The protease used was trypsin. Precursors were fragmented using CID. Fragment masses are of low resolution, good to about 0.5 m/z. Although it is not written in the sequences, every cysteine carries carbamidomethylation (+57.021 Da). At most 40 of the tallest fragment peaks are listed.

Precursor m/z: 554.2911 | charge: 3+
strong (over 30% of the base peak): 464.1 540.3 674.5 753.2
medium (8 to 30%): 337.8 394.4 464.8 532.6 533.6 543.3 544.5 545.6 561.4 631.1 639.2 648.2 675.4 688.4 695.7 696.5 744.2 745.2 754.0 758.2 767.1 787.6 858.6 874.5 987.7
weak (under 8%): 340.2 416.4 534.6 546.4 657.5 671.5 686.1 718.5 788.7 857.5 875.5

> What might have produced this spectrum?
- (+43.01)-IDERMWLLNRSGK - fairly confident

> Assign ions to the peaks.
y6²⁺ at 337.8, y7²⁺ at 394.4, y11³⁺ at 464.1, b4-NH3 at 540.3, y5 at 561.4, y10²⁺ at 631.1, y6-NH3 at 657.5, b5-NH3 at 671.5, y6 at 674.5, y6 M+1 at 675.4, b10²⁺ at 686.1, b5 at 688.4, y11²⁺ at 695.7, y12²⁺ at 753.2, b12²⁺ at 758.2, y7 at 787.6, y7 M+1 at 788.7, b6-NH3 at 857.5, b6 at 874.5, b6 M+1 at 875.5, b7 at 987.7

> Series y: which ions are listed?
y5, y6, y7, y10, y11 and y12.

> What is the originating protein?
2-oxoisovalerate dehydrogenase subunit alpha (bfmBAA, P37940), residues 29 to 41.

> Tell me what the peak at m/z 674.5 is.
mz=674.5; ion=y6; description=the last 6 residues (LNRSGK), charge 1+

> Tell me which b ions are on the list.
b5, b6, b7, b10 and b12.